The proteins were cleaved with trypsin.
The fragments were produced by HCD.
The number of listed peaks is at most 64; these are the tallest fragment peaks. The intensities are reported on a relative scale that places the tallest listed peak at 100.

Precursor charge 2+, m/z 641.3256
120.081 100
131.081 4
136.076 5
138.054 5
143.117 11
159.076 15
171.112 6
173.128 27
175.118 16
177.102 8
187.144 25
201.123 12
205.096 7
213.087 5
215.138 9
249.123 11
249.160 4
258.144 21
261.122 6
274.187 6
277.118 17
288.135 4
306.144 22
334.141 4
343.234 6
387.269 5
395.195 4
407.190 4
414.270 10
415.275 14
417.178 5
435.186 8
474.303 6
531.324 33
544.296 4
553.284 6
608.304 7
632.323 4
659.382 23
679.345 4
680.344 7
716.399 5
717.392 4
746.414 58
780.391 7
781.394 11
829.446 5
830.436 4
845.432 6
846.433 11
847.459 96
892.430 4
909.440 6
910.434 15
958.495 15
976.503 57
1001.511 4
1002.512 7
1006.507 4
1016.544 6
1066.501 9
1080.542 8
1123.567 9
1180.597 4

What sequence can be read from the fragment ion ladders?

With m/z 641.3256 and charge 2+, the precursor has a neutral mass of 1280.637 Da.

y ladder, starting at 19.018 for water plus a proton, read from the C-terminus:
y1 175.118: +156.100 = R
y2 274.187: +99.069 = V
y3 387.269: +113.082 = L/I
y4 474.303: +87.034 = S
y5 531.324: +57.021 = G
y6 659.382: +128.058 = Q
y7 746.414: +87.032 = S
y8 847.459: +101.045 = T
y9 976.503: +129.044 = E
y10 1123.567: +147.064 = F
y11 1180.597: +57.030 = G
Delta mass, final y ion to intact peptide (MH+): 101.05 = T

Stepping through the b ions from the N-terminus, beginning from a proton (1.007):
b2 159.076: +158.069 = maybe A + S, or G + T; order not shown
b3 306.144: +147.068 = F
b4 435.186: +129.042 = E

Peptide: TGFETSQGSLVR | calculated mass: 1280.636 Da. The steps do not tell L from I, so the letters chosen there are not shown by the ladders.

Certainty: 99%
Annotation: 120.081 = immonium F, 131.081 = a2, 159.076 = b2, 173.128 = internal-SL-CO, 175.118 = y1, 177.102 = internal-GF-CO, 201.123 = internal-SL, 205.096 = internal-GF, 249.123 = internal-FE-CO, 258.144 = internal-GSL, 274.187 = y2, 277.118 = internal-FE, 288.135 = b3-H2O, 306.144 = b3, 334.141 = internal-GFE, 387.269 = y3, 407.190 = a4, 417.178 = b4-H2O, 435.186 = b4, 474.303 = y4, 531.324 = y5, 553.284 = y10-H2O++, 632.323 = precursor-H2O++, 659.382 = y6, 746.414 = y7, 829.446 = y8-H2O, 830.436 = y8-NH3, 847.459 = y8, 958.495 = y9-H2O, 976.503 = y9, 1123.567 = y10, 1180.597 = y11